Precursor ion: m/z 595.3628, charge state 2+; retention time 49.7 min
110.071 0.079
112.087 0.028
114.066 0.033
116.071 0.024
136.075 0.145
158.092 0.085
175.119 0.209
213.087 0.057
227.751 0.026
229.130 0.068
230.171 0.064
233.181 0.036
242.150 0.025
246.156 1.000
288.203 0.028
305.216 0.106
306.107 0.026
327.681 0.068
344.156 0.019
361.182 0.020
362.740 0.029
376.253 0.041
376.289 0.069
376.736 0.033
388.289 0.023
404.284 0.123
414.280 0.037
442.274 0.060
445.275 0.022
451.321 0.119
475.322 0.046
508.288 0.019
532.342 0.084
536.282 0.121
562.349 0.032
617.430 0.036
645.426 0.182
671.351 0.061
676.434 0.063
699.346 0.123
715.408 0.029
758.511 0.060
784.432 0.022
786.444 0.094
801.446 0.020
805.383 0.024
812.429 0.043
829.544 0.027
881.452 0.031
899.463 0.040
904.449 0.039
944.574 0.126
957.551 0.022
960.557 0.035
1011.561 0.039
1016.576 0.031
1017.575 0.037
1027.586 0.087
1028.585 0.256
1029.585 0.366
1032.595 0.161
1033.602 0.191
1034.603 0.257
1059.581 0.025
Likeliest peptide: [TMTpro]-VAGLLADAR - almost certain
Molecular formula: C46[13C]7H93N13[15N]2O15
Calculated mass: 1188.7151 Da
Intensity explained: 44%
Bonds covered: 8 of 8
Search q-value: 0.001
Protein match: Proteasome subunit alpha type-3 (PSMA3, P25788)
Residues: 78-86
Species: Homo sapiens
Observed mass: 1188.711 Da
Stretches of unproven order: none
Marked peaks: [(246.156, "y2+"), (175.119, "y1+"), (645.426, "b4+"), (944.574, "b7+"), (404.284, "b1+"), (305.216, "tag ion"), (786.444, "y8+"), (158.092, "y1-NH3+"), (532.342, "b3+"), (376.289, "a1+"), (229.130, "y2-NH3+"), (758.511, "b5+"), (475.322, "b2+"), (617.430, "a4+"), (715.408, "y7+"), (112.087, "R-NH3 immonium"), (829.544, "b6+"), (242.150, "internal-AGL"), (361.182, "y3+"), (344.156, "y3-NH3+")]

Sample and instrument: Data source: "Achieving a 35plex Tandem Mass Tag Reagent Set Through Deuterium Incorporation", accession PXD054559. The sample derives from Homo sapiens. Experimental condition: material: cells. The proteins underwent trypsin digestion. MS/MS fragmentation: HCD.